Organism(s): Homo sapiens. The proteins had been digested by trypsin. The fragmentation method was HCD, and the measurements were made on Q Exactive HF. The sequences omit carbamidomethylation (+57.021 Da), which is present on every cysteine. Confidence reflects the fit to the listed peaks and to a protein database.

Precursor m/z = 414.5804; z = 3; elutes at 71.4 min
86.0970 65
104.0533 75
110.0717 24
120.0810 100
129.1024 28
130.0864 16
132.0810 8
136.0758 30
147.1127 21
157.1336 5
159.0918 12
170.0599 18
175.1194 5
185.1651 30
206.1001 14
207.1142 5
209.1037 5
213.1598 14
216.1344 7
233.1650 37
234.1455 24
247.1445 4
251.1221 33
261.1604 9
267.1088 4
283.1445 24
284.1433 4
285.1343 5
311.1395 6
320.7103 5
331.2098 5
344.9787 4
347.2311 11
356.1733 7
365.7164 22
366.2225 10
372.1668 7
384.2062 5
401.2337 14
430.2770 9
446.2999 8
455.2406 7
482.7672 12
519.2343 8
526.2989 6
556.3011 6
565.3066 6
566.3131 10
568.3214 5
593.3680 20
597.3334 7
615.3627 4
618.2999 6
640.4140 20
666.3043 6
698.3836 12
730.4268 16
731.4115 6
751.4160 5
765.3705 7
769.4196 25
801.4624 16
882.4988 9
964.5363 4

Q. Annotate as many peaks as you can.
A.
ion	m/z
y1 +K	147.11
y3++ +HE	207.11
y4 +L	526.30
y5 +A	597.33
y6 +T	698.38
y7 +A	769.42
y8 +L	882.50
b2 +FI	261.16
y1-H2O	129.10
y1-NH3	130.09
y7-H2O	751.42
y9-NH3	964.54
a2	233.17
immonium L/I	86.10
immonium H	110.07
immonium F	120.08

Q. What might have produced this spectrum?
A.
#1 FIVLATALHEK 0.99

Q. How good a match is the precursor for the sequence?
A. Taking 414.5799 as the calculated m/z, the error equals +1.1 ppm.

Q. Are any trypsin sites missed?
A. It has none.

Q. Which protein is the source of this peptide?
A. Rho guanine nucleotide exchange factor 10 (ARHGEF10, O15013), residues 1214 to 1224.